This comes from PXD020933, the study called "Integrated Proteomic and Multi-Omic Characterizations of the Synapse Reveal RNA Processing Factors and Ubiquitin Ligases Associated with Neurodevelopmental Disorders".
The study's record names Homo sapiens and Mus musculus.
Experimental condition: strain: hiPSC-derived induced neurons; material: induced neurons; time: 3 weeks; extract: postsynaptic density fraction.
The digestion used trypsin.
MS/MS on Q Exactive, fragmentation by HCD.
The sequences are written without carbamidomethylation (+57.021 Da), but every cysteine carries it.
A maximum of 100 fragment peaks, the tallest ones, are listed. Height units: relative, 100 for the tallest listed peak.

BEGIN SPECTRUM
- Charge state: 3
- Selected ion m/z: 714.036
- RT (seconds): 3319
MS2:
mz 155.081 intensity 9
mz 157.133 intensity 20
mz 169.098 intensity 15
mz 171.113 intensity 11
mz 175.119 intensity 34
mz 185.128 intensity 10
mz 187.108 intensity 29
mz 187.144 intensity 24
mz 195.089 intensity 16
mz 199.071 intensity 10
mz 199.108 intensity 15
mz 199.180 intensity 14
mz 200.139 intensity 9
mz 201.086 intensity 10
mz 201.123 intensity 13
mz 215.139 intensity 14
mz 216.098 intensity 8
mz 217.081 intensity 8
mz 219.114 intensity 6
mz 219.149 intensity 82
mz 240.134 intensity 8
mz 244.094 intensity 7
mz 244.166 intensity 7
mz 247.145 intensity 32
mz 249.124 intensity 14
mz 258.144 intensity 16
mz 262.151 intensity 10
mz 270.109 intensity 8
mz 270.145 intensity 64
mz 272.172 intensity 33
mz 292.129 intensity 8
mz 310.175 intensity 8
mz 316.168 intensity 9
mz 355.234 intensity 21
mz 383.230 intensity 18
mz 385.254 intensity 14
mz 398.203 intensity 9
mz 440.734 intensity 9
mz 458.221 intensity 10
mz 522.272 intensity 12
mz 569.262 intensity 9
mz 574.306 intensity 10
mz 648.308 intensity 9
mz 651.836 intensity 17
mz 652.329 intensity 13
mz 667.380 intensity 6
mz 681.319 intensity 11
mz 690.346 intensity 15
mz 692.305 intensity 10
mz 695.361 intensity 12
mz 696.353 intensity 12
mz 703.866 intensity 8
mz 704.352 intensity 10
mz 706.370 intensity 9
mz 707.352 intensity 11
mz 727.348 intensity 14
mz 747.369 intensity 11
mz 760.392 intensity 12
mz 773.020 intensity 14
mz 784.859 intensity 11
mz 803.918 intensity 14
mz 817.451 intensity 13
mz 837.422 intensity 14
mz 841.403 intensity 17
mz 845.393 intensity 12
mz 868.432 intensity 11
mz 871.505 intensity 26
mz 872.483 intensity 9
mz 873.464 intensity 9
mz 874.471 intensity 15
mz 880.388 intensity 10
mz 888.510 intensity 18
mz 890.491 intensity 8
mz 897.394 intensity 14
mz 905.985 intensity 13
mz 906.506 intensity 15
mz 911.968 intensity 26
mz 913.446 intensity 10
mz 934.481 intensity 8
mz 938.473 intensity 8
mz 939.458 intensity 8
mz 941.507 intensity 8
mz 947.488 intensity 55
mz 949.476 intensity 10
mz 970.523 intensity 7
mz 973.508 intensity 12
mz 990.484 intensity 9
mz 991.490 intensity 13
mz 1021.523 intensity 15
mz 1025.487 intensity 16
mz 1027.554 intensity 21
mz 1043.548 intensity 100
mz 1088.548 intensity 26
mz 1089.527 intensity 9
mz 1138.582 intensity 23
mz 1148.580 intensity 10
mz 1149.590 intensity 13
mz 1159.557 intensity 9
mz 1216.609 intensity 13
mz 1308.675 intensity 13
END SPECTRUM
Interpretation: VFASELNAGIIKTDQNYEK
Conf.: high
Elemental formula: C95H150N24O32
Calculated monoisotopic mass: 2139.0848 Da
Matched intensity: 23%
Bonds covered: 10 of 18
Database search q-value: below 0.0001
Protein match: Leucine--tRNA ligase, cytoplasmic (LARS1, Q9P2J5)
Taxon: Homo sapiens
Order not shown by the fragments: V1-F2, N7-A8, G9-I10, T13-D14, Q15-K19
Fragment ions:
681.32	y5
897.39	y7 +TD
1025.49	y8 +K
1138.58	y9 +I
1308.68	y11 +GI
747.37	y13++ +NA
803.92	y14++ +L
868.43	y15++ +E
911.97	y16++ +S
947.49	y17++ +A
247.15	b2 +VF
258.14	y2-H2O
938.47	y17-H2O++
219.15	a2
355.23	int AGII